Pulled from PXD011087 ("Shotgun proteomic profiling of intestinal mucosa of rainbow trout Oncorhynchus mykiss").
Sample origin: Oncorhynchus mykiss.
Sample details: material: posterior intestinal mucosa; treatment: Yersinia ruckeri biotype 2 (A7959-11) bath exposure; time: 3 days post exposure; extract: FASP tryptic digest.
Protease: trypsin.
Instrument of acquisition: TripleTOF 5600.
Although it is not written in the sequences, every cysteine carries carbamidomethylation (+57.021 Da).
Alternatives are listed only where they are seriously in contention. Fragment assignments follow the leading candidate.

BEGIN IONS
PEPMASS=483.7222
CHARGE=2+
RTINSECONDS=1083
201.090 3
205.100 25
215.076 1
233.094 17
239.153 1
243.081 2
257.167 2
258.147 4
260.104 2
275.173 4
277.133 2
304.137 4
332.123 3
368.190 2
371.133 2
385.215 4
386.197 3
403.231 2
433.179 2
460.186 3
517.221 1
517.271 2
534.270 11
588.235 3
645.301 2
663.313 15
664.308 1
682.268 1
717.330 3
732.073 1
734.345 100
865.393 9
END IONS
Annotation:
275.17 y2+
403.23 y3+
534.27 y4+
663.31 y5+
734.35 y6+
865.39 y7+
233.09 b2+
304.14 b3+
433.18 b4+
258.15 y2-NH3+
386.20 y3-NH3+
645.30 y5-H2O+
717.33 y6-NH3+
205.10 a2+
460.19 internal AEMQ
Peptide matches:
1) TMAEMQQK (0.99)
Modifications: none
Monoisotopic mass: 965.4310 Da
Precursor mass error: -1.2 ppm
Intensity explained: 86%
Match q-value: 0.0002
Measured neutral mass: 965.430 Da
Residues the ladder does not order: Q7-K8